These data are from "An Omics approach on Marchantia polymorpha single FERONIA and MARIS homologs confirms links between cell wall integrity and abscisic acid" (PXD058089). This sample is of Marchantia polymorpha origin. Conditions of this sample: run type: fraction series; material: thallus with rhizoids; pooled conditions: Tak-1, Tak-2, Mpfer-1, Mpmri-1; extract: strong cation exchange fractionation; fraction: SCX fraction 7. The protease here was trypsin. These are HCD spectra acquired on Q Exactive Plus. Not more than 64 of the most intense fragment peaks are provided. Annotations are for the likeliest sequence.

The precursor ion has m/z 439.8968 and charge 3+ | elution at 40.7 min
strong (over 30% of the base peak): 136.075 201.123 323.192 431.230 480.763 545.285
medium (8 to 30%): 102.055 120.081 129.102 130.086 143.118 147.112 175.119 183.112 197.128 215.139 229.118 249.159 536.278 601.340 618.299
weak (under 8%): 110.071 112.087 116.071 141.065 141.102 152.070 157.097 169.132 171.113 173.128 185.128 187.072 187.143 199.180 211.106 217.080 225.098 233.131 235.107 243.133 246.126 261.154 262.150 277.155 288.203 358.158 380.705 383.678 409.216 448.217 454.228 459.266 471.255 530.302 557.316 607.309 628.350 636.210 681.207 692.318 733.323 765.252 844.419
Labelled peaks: 175.119 y1, 323.192 y6²⁺, 380.705 y7²⁺, 431.230 y8²⁺, 480.763 y9²⁺, 545.285 y10²⁺, 229.118 b2, 358.158 b3, 557.316 y5-NH3, 628.350 y6-NH3, 844.419 y8-NH3, 536.278 y10-H2O²⁺, 211.106 b2-H2O, 201.123 a2, 129.102 int(GV-CO), 157.097 int(GV), 187.072 int(DA), 215.139 int(LE-CO), 217.080 int(TD), 243.133 int(LE), 102.055 immonium E, 112.087 immonium R-NH3
Leading candidate: DLEVTDASGVRR, 99%
Chemical formula: C53H92N18O21
Error: +0.1 ppm
Explained intensity: 58%
Bond coverage: 6 of 11
Measured neutral mass: 1316.669 Da
Order taken from the database: D1-L2, A7-R11